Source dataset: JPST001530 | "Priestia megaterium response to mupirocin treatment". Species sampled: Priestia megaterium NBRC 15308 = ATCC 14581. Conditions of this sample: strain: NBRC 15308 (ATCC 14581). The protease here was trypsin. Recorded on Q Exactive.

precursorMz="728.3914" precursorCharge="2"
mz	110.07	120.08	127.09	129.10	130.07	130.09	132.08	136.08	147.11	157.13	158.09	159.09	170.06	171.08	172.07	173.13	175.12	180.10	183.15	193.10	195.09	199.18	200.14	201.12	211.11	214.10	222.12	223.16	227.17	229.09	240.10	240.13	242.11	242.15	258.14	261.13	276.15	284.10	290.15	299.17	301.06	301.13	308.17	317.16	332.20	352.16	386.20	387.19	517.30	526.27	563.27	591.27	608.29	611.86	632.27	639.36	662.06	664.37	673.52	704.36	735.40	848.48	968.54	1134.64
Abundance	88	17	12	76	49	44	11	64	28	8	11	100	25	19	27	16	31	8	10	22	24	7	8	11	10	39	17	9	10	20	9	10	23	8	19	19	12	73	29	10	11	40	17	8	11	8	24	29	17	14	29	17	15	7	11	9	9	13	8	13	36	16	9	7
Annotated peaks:
y1+ 147.11
y2+ 276.15
y4+ 517.30
y5+ 664.37
y6+ 735.40
y7+ 848.48
b2+ 301.13
b5+ 608.29
y1-H2O+ 129.10
y1-NH3+ 130.09
y2-H2O+ 258.14
y3-H2O+ 386.20
y3-NH3+ 387.19
b2-NH3+ 284.10
b5-NH3+ 591.27
b6-NH3+ 704.36
internal GH 195.09
internal IQ 242.15
internal LGH 308.17
internal IAF 332.20
imm(H) 110.07
imm(F) 120.08
imm(W) 159.09
Best candidate: WNLGHIAFIQEK - 99%
Modifications: none; Precursor error: +0.8 ppm; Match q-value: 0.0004; Source protein: DinB superfamily protein (BG04_4824, A0A0B6AHM5); Position in protein: 41-52; Protein's organism: Priestia megaterium; Residues the ladder does not order: W1-N2, L3-H5, I9-Q10